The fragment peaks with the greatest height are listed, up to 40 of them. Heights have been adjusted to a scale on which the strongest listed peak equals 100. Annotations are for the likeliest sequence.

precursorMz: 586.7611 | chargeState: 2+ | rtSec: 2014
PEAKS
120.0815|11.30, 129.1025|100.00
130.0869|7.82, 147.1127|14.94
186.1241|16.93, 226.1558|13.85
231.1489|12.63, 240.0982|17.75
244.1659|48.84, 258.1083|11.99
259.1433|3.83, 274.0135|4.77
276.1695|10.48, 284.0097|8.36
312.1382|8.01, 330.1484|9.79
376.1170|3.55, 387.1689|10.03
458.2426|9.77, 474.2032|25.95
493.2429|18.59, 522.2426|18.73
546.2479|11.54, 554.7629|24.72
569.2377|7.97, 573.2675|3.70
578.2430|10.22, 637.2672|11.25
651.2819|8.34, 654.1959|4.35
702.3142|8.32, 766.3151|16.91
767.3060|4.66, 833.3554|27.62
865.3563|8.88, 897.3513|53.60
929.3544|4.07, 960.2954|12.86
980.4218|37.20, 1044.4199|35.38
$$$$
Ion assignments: 147.1127: y1, 244.1659: y2, 522.2426: y4, 637.2672: y5, 766.3151: y6, 897.3513: y7, 1044.4199: y8, 276.1695: b2, 651.2819: b5, 929.3544: b7, 129.1025: y1-H2O, 130.0869: y1-NH3, 226.1558: y2-H2O, 458.2426: y4-CH4SO, 573.2675: y5-CH4SO, 702.3142: y6-CH4SO, 833.3554: y7-CH4SO, 980.4218: y8-CH4SO, 259.1433: b2-NH3, 865.3563: b7-CH4SO, 554.7629: p-CH4SO^2+, 578.2430: p-NH3^2+, 376.1170: int. MED, 120.0815: Imm-F
Match: KFMEDM[+15.9949]MPK
Match confidence: 50%
Other contenders: KFMEDMM[+15.9949]PK (50%)
Precursor neutral mass: 1171.508 Da

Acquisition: Origin (species): Homo sapiens. Precursor fragmentation: HCD.